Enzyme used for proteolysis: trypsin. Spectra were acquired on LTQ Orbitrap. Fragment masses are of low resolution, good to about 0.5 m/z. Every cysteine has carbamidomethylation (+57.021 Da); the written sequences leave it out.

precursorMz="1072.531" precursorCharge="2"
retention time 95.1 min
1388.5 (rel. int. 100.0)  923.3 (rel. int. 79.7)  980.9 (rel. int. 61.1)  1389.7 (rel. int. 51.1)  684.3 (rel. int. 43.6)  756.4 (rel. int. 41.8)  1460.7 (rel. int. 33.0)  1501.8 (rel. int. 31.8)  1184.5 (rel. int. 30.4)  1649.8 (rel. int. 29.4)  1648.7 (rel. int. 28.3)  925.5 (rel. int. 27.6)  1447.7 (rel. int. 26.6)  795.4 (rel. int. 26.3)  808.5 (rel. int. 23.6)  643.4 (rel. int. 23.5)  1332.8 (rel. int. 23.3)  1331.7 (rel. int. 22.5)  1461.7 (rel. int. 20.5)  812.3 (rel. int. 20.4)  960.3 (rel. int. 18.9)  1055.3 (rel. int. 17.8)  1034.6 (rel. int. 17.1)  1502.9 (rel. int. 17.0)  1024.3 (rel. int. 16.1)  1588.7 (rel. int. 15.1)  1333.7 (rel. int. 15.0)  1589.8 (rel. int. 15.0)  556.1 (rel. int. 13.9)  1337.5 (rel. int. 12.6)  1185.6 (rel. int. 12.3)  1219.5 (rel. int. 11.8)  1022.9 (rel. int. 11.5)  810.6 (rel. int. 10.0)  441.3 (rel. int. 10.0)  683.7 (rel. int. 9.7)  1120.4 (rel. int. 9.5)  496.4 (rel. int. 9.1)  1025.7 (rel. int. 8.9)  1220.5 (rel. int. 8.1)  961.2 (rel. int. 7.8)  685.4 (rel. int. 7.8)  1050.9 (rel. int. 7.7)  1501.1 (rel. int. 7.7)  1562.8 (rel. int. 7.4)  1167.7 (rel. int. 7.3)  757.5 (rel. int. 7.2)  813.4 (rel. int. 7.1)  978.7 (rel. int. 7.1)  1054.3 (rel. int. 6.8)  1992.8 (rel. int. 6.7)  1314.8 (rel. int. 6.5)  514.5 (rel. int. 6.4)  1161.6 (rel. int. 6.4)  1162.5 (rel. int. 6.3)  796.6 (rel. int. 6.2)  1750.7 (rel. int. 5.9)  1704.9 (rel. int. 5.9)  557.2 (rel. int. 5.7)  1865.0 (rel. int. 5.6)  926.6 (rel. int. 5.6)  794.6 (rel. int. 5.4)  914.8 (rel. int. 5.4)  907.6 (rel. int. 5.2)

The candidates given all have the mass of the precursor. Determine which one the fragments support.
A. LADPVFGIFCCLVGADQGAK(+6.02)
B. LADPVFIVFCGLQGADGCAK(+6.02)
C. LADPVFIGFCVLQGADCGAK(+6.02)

Selected: C, LADPVFIGFCVLQGADCGAK(+6.02). Number of matched b and y ions: 12 for A, 18 for B and 22 for C.

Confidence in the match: confident
Explained peaks: 1388.5 = y(13); 923.3 = y(17) 2+; 980.9 = y(18) 2+; 1389.7 = y(13) 13C; 684.3 = y(7); 756.4 = b(7); 1460.7 = b(13); 1501.8 = y(14); 1184.5 = y(11); 1649.8 = y(15) 13C; 1648.7 = y(15); 925.5 = y(9); 795.4 = b(8)-H2O; 643.4 = b(6); 1332.8 = b(12); 1331.7 = y(12); 1461.7 = b(13) 13C; 812.3 = y(8); 960.3 = b(9); 1502.9 = y(14) 13C; 1024.3 = y(10); 1588.7 = b(15); 1333.7 = b(12) 13C; 1589.8 = b(15) 13C; 556.1 = y(5); 1185.6 = y(11) 13C; 1219.5 = b(11); 441.3 = y(4); 1120.4 = b(10); 496.4 = b(5); 1220.5 = b(11) 13C; 961.2 = b(9) 13C; 685.4 = y(7) 13C; 757.5 = b(7) 13C; 1314.8 = b(12)-H2O; 796.6 = b(8)-H2O 13C; 557.2 = y(5) 13C; 926.6 = y(9) 13C; 907.6 = y(9)-H2O